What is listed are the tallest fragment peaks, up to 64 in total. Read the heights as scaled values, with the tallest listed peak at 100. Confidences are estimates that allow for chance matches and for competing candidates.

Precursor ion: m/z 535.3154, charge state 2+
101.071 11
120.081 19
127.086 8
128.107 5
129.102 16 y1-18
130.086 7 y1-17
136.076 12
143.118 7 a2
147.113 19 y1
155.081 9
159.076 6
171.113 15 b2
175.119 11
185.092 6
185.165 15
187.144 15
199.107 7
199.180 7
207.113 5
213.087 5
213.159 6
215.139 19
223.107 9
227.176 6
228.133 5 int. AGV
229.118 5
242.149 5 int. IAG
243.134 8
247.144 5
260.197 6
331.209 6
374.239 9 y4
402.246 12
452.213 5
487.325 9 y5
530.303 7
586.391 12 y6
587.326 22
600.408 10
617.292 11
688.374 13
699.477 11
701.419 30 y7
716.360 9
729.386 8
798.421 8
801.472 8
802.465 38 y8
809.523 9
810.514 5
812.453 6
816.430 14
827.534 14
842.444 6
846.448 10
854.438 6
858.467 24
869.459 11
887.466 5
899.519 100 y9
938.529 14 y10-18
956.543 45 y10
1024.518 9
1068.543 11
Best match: LGPTDVIAGVK, 0.99
Calculated mass: 1068.6179 Da
Cleavages seen: 8 of 10
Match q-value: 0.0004
Order not fixed by the main ion series: A8-V10

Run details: Sample source (organism): Nicotiana benthamiana. Experimental condition: material: leaf nuclear fractions and isolated Cajal bodies; extract: fluorescence-activated sorted nuclei and particles, crosslink reversed; method: label-free, Orbitrap Exploris 480, top20 HCD; pooled peak list. Cleaved with trypsin. Fragment peaks have been charge-reduced to 1+ wherever their charge could be determined.